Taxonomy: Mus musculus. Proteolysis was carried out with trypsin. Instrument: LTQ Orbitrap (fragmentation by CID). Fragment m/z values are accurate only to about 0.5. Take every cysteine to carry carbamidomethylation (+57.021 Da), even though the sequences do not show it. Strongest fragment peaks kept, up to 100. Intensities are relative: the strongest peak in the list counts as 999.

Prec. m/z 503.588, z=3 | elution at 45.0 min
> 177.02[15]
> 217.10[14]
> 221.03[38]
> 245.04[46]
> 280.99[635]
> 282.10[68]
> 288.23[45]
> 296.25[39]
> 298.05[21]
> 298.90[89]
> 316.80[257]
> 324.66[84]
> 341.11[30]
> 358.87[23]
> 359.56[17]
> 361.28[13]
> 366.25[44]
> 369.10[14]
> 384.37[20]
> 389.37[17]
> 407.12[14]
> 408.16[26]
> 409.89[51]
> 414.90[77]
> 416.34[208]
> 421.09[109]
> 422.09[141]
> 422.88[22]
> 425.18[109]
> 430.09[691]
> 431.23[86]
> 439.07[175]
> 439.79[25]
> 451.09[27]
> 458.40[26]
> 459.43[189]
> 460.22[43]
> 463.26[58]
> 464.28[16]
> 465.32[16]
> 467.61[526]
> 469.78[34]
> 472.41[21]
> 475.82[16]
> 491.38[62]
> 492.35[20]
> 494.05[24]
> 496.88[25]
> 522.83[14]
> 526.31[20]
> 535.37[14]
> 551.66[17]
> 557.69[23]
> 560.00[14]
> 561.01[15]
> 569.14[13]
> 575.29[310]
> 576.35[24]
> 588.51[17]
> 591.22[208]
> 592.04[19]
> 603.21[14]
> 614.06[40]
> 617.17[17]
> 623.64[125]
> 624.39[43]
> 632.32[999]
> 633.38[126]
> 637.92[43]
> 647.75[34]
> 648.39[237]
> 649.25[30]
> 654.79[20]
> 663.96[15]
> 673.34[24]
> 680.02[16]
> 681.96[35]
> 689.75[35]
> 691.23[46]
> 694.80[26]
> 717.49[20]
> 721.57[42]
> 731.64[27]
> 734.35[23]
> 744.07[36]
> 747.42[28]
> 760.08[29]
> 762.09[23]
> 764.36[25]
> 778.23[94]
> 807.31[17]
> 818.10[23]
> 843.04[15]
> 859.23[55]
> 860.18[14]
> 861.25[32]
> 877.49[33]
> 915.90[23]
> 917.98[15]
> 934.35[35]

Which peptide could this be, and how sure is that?
LMAM[Oxidation]IDSVGPMTVK
Confidence: 85%
Could also be: LM[Oxidation]AMIDSVGPMTVK (10%)

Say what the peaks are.
575.29: y5
632.32: y6
316.80: y6^2+
366.25: y7^2+
409.89: y8^2+
245.04: b2
463.26: b4
691.23: b6
778.23: b7
877.49: b8
439.07: b8^2+
934.35: b9
430.09: b8-H2O^2+
467.61: b9^2+ or y9^2+
464.28: b4 isotope
633.38: y6 isotope

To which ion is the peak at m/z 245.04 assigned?
That peak, m/z 245.04, is b2: the first 2 residues (LM), charge 1+.

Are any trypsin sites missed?
None present.

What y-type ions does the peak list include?
y5, y6, y7 and y8.